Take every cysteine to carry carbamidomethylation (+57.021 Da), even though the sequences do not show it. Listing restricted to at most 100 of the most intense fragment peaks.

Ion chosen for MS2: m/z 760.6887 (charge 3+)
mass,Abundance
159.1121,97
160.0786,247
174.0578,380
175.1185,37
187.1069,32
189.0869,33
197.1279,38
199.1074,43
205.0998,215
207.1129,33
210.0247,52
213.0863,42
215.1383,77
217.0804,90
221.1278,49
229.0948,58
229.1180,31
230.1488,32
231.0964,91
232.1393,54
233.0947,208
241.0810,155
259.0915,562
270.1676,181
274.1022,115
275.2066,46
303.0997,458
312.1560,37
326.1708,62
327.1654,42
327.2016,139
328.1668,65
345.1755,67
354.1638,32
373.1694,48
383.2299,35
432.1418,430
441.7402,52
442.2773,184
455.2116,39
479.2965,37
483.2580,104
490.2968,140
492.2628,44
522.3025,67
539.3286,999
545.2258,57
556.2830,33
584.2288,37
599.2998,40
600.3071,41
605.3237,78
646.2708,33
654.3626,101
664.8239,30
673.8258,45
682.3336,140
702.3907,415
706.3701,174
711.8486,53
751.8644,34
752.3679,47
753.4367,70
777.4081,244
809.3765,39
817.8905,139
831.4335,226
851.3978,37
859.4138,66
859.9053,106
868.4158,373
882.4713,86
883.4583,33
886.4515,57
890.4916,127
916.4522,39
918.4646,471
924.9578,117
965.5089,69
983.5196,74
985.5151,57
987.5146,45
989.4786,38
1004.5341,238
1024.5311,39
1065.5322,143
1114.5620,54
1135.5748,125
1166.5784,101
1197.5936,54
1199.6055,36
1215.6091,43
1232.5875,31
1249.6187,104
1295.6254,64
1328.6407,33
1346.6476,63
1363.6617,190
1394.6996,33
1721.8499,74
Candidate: [Acetyl]-MEEITDGVNNMNLATDSQKK (confidence 0.99)
PTMs: acetylation on the N-terminus
Formula: C92H154N26O37S2
Intensity explained: 38%
Observed mass: 2279.044 Da
Order not shown by the fragments: D6-V8, S17-Q18
Peak assignments: {"b2": 303.0997, "b3": 432.1418, "b1": 174.0578, "y16++": 868.4158, "y7": 777.4081, "y9": 1004.5341, "y12": 1363.6617, "y6": 706.3701, "y12++": 682.3336, "y4": 490.2968, "y15++": 817.8905, "y8": 890.4916, "y10": 1135.5748, "y17++": 924.9578, "internal TDG": 274.1022, "y16-NH3++": 859.9053, "y11": 1249.6187, "y5": 605.3237, "y6-NH3++": 345.1755, "y16-H2O++": 859.4138, "b4": 545.2258, "internal TDGV": 373.1694, "y14-NH3++ isotope": 752.3679, "y2": 275.2066, "y9-NH3": 987.5146, "y12-NH3++": 673.8258, "y17-NH3++": 916.4522, "y15-NH3++": 809.3765, "y18++": 989.4786, "y14-NH3++": 751.8644, "b5": 646.2708, "y11-NH3": 1232.5875}
Likely also present: MTPTKPMVVETFSEYPPLGR [z=3] - y1 175.1185, y2 232.1393, b2 233.0947, y4 442.2773, y5 539.3286, y6 702.3907, y7 831.4335, b8 886.4515, y8 918.4646, b9 985.5151, y9 1065.5322, b10 1114.5620, y10 1166.5784, b11 1215.6091, y11 1295.6254, y12 1394.6996, y15 1721.8499

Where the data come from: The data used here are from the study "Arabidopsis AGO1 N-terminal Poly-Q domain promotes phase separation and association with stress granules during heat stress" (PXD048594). Material from Arabidopsis thaliana was analysed. GFP-AGO1 was immunoprecipitated from Arabidopsis seedlings after 1 h heat stress at 37°C and its interacting proteins were identified by mass spectrometry. Enrichment was measured against Col-0 and GFP-only control IPs. GFP-trap magnetic IP from ground seedlings, on-bead trypsin digestion, nanoLC-MS/MS on Q Exactive Plus with EASY-nanoLC 1000; Mascot and Proline spectral counts. The sample: material: seedlings, GFP immunoprecipitate. Proteins were subjected to digestion with trypsin. Instrument = Q Exactive Plus.